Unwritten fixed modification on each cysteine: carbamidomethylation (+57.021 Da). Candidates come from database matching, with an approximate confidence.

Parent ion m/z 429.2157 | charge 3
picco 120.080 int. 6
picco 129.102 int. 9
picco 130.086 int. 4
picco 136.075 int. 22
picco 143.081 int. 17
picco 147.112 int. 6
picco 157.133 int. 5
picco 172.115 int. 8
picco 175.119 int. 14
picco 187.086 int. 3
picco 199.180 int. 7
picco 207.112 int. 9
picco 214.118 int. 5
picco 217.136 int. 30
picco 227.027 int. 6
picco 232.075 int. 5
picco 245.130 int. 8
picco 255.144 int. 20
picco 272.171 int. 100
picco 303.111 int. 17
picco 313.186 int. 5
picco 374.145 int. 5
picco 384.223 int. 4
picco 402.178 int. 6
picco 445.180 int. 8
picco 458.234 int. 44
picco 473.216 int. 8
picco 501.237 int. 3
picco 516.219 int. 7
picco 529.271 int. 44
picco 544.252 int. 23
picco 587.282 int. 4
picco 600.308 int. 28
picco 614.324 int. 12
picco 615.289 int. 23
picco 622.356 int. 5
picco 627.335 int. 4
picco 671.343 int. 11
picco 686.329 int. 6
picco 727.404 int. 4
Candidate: CAAVAAAAAAGEPR
Reliability: near certain
Molecular formula: C52H88N18O18S
Precursor error: +0.6 ppm
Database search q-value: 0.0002
From protein: Inositol-trisphosphate 3-kinase A (ITPKA, P23677)
Neutral mass: 1284.625 Da
Order not shown by the fragments: C1-A2, G11-E12
Fragment ions: y1 at 175.119, y2 at 272.171, y4 at 458.234, y5 at 529.271, y6 at 600.308, y7 at 671.343, b2 at 232.075, b3 at 303.111, b4 at 402.178, b5 at 473.216, b6 at 544.252, b7 at 615.289, b8 at 686.329, y2-NH3 at 255.144, internal AA at 143.081, internal AAA at 214.118, internal AAVA at 313.186

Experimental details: The specimen is from Homo sapiens. Experimental condition: strain: HepG2-NTCP-K7; material: cell extract; time: 5 min; extract: streptavidin bead pull-down, urea elution. The proteins underwent trypsin digestion. Instrument: Orbitrap Exploris 480; fragmentation: HCD.